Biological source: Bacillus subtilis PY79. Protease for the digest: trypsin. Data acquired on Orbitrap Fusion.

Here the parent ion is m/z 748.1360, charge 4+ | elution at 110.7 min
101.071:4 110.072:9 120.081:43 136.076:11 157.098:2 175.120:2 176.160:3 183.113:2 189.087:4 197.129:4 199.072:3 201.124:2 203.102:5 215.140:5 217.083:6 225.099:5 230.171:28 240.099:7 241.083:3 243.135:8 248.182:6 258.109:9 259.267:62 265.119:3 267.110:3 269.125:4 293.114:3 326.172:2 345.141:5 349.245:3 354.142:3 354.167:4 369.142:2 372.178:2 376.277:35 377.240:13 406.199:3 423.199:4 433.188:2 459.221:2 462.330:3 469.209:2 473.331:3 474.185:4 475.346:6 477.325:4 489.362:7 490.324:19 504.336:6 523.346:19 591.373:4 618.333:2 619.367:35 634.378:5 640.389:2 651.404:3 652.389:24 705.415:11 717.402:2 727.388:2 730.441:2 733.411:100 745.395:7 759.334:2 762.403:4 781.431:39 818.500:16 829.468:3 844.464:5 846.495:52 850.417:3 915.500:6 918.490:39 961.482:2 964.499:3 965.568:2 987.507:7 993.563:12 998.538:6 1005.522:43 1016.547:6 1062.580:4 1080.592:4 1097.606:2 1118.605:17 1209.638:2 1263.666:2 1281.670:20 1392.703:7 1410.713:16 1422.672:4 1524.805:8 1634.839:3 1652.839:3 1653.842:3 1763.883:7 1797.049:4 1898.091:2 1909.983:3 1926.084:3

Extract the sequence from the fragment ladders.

The uncharged mass of the precursor at m/z 748.1360 (4+) is 2988.515 Da.

y series, read from the C-terminus, beginning at water plus a proton (19.018):
y1 376.277: +357.259 = K(+229.16)
y2 523.346: +147.069 = F
y3 652.389: +129.043 = E
y4 781.431: +129.042 = E
y5 918.490: +137.059 = H
y6 1005.522: +87.032 = S
y7 1118.605: +113.083 = L/I
y8 1281.670: +163.065 = Y
y9 1410.713: +129.043 = E
y11 1652.839: +242.126 = possibly E + L/I (order not shown)
The whole peptide (MH+) lies 1336.68 above the last y ion, matching a gap, left open

b ladder as read from the N-terminus, with a proton (1.007) as the base:
b1 377.240: +376.233 = F with the terminal +229.16
b2 490.324: +113.084 = L/I
b3 619.367: +129.043 = E
b4 733.411: +114.044 = N
b5 846.495: +113.084 = L/I
b6 993.563: +147.068 = F
b7 1080.592: +87.029 = S
b8 1209.638: +129.046 = E

b 1209.638 plus y 1652.839 differs from the neutral mass plus two protons by 128.05 = Q

What the steps support is [+229.1629]-FLENLFSEQ{242.126}EYLSHEEFK[+229.1629]; they leave the rest open. Any L could be I.

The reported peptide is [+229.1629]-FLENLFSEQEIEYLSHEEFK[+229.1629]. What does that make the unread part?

EI accounts for the 242.126 gap (calc. 242.127).
Peptide mass: 2988.516 Da (calculated).

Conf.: very high
Identified fragments: 101.071: immonium Q; 110.072: immonium H; 120.081: immonium F; 136.076: immonium Y; 183.113: internal-LS-H2O; 189.087: internal-SE-CO; 199.072: internal-SE-H2O; 201.124: internal-LS; 215.140: internal-LE-CO; 217.083: internal-SE; 225.099: internal-SH; 230.171: intact tag; 240.099: internal-EQ-H2O; 243.135: internal-LE; 258.109: internal-EQ; 265.119: internal-EY-CO; 267.110: internal-HE; 293.114: internal-EY; 345.141: internal-SEQ; 349.245: a1; 354.142: internal-SHE; 354.167: internal-EIE-H2O; 372.178: internal-EIE; 376.277: y1; 377.240: b1; 406.199: internal-IEY; 462.330: a2; 474.185: internal-SEQE; 490.324: b2; 523.346: y2; 591.373: a3; 619.367: b3; 634.378: y3-H2O; 652.389: y3; 705.415: a4; 733.411: b4; 762.403: y10++; 781.431: y4; 818.500: a5; 829.468: b5-NH3; 846.495: b5; 918.490: y5; 965.568: a6; 987.507: y6-H2O; 993.563: b6; 1005.522: y6; 1062.580: b7-H2O; 1080.592: b7; 1118.605: y7; 1209.638: b8; 1263.666: y8-H2O; 1281.670: y8; 1392.703: y9-H2O; 1410.713: y9; 1634.839: y11-H2O; 1652.839: y11; 1653.842: y11 isotope; 1763.883: y12-NH3